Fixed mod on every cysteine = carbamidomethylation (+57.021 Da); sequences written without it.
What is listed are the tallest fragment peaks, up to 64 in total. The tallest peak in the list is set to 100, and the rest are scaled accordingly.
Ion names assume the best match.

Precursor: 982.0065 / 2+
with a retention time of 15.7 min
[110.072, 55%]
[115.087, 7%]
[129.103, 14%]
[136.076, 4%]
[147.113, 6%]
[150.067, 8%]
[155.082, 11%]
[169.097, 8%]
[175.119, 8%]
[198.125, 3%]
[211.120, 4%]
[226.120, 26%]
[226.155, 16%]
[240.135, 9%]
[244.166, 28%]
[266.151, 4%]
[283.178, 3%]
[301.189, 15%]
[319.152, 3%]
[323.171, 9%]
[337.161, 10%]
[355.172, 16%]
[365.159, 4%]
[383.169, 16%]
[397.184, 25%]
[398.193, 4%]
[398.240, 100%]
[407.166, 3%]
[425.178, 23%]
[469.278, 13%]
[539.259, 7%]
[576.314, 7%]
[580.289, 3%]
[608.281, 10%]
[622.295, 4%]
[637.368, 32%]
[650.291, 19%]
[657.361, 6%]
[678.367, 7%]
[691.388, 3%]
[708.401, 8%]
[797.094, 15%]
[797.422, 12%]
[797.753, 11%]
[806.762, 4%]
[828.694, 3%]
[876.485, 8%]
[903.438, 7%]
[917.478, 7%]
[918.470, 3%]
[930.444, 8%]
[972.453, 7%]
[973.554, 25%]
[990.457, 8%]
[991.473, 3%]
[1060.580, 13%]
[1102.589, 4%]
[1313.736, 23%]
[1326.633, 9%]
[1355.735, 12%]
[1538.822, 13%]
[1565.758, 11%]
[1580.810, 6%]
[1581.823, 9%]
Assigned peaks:
- y1 +K, 147.113
- y2 +P, 244.166
- y3 +G, 301.189
- y4 +P, 398.240
- y5 +A, 469.278
- y7 +PA, 637.368
- y8 +A, 708.401
- y10 +PA, 876.485
- y11 +P, 973.554
- y12 +S, 1060.580
- y15 +PGV, 1313.736
- y15²⁺, 657.361
- y17 +PQ, 1538.822
- b4, 425.178
- b6 +PQ, 650.291
- b9 +PGV, 903.438
- b10 +S, 990.457
- b14, 1326.633
- b17 +PAA, 1565.758
- y1-H2O, 129.103
- y2-H2O, 226.155
- y3-H2O, 283.178
- y8-NH3, 691.388
- b4-H2O, 407.166
- b10-H2O, 972.453
- a4, 397.184
- a6, 622.295
- internal-PG, 155.082
- internal-PA, 169.097
- internal-PQ-CO, 198.125
- internal-PQ, 226.120
- internal-PAA, 240.135
- internal-PPA, 266.151
- internal-PQP, 323.171
- imm H, 110.072
Proposed sequence: (ac)-GSTHPQPGVSPPAAPAAPGPK (confident, 99%)
Modifications: acetylation on the N-terminus; Elemental formula: C87H135N25O27; Calculated monoisotopic mass: 1961.9959 Da; Intensity explained: 72%; From protein: Glutaminase kidney isoform, mitochondrial (GLS, O94925); Organism: Homo sapiens; Order not shown by the fragments: G1-H4, P5-Q6, P7-V9, P12-A13, P15-A16

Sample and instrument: Organism of origin: Homo sapiens. Sample conditions: run type: fraction series; material: post-mortem brain tissue; clinical group: dementia; fraction: ERLIC fraction 04. Digested with trypsin. Acquired with HCD fragmentation.